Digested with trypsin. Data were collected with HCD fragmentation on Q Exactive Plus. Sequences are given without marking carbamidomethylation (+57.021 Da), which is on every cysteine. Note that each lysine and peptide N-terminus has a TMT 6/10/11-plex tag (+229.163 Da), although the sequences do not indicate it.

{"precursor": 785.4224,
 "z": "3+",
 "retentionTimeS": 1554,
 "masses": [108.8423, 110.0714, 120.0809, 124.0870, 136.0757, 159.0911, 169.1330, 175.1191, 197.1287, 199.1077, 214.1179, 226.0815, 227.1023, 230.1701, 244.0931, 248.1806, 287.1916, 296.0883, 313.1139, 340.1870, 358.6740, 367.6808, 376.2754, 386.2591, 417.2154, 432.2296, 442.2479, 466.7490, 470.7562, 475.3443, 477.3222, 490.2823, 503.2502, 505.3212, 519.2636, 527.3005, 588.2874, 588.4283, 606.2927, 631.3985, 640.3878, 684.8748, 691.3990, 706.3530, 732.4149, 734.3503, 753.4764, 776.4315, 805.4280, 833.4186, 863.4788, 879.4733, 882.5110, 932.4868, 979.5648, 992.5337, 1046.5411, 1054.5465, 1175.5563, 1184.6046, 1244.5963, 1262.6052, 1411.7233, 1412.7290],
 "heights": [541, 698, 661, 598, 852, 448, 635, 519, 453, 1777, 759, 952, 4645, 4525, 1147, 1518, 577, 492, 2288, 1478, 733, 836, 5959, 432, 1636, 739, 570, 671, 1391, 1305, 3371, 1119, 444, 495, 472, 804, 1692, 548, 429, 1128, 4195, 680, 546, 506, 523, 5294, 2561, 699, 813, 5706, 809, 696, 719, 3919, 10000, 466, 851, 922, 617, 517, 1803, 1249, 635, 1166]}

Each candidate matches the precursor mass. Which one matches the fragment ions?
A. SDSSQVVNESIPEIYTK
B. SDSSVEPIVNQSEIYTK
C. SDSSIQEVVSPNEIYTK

A, namely SDSSQVVNESIPEIYTK. Looking at matched b and y ions, we get 14 for A, 8 for B and 8 for C.

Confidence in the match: 0.99
Assigned peaks:
m/z 136.0757: Y immonium
m/z 199.1077: int(PE-28)
m/z 214.1179: int(VN)
m/z 226.0815: int(NE-18)
m/z 227.1023: int(PE)
m/z 230.1701: intact tag
m/z 244.0931: int(NE)
m/z 340.1870: int(IPE)
m/z 376.2754: y1
m/z 432.2296: b2
m/z 477.3222: y2
m/z 490.2823: y6(2+)
m/z 503.2502: int(PEIY)
m/z 519.2636: b3
m/z 588.2874: b4-18
m/z 606.2927: b4
m/z 640.3878: y3
m/z 706.3530: a5
m/z 734.3503: b5
m/z 753.4764: y4
m/z 805.4280: a6
m/z 833.4186: b6
m/z 882.5110: y5
m/z 932.4868: b7
m/z 979.5648: y6
m/z 1244.5963: b10-18
m/z 1262.6052: b10